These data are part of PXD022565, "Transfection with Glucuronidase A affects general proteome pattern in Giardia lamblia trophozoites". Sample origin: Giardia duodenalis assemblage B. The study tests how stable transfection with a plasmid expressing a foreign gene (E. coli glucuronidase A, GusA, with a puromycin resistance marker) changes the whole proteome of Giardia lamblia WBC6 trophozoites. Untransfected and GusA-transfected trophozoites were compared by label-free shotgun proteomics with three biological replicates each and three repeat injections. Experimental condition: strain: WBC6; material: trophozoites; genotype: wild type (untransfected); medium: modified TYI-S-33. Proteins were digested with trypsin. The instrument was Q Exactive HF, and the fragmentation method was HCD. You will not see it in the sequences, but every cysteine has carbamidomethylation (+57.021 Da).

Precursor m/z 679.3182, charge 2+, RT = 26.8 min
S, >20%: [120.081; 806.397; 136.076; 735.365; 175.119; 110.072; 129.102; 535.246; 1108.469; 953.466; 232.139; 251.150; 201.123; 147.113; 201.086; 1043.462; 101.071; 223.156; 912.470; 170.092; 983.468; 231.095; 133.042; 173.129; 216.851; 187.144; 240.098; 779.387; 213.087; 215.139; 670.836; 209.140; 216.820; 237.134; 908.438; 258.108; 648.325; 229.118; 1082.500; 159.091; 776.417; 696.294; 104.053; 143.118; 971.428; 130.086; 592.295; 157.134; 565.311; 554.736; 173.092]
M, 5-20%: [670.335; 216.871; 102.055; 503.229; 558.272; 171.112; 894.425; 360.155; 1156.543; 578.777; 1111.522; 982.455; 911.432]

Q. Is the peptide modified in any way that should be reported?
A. None.

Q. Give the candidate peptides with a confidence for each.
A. SSTEFASISTDGR (confident)

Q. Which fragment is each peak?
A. y1 (175.119) | y2 (232.139) | y5 (535.246) | y6 (648.325) | y7 (735.365) | y8 (806.397) | y9 (953.466) | y10 (1082.500) | b3-H2O (258.108) | b11-H2O (1108.469) | imm E (102.055) | imm F (120.081)

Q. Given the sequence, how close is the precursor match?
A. The m/z calculates to 679.3151, so the error is +4.5 ppm.